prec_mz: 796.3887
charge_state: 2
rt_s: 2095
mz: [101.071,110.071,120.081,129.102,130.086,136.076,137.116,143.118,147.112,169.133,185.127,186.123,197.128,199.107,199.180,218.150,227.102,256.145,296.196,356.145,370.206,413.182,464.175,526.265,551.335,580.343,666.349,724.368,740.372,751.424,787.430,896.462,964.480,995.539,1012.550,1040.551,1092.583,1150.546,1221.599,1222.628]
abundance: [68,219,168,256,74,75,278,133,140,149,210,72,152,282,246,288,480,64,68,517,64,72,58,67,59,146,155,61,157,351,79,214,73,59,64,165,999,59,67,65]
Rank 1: GSPEEPVVGC[+57.0215]PLGQR[+10.0083] (prob. 99%)
PTMs: carbamidomethylation on C10 and a heavy SILAC label on R15; Calculated monoisotopic mass: 1590.7700 Da; Precursor mass error: -4.5 ppm; Bonds covered: 8 of 14; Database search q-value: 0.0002; From protein: PWWP domain-containing DNA repair factor 3A (PWWP3A, Q2TAK8); Organism: Homo sapiens; Observed mass: 1590.763 Da
Identified fragments: 101.071 = imm Q | 185.127 = y1 | 296.196 = internal PVV | 356.145 = internal PEE | 370.206 = y3 | 580.343 = y5 | 724.368 = y13++ | 740.372 = y6 | 896.462 = y8 | 995.539 = y9 | 1092.583 = y10

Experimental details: The material is from Homo sapiens. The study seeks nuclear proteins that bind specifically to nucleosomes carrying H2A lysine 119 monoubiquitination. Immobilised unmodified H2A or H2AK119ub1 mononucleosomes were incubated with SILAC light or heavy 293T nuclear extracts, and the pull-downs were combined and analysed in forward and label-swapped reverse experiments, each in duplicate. Experimental condition: strain: HEK293T; material: nuclear extract pull-down; extract: mononucleosome pull-down, in-gel digest; bait: H2AK119ub1 mononucleosome and unmodified H2A mononucleosome mixed. The enzyme used for digestion was trypsin. The instrument was Q Exactive, and the fragmentation method was HCD.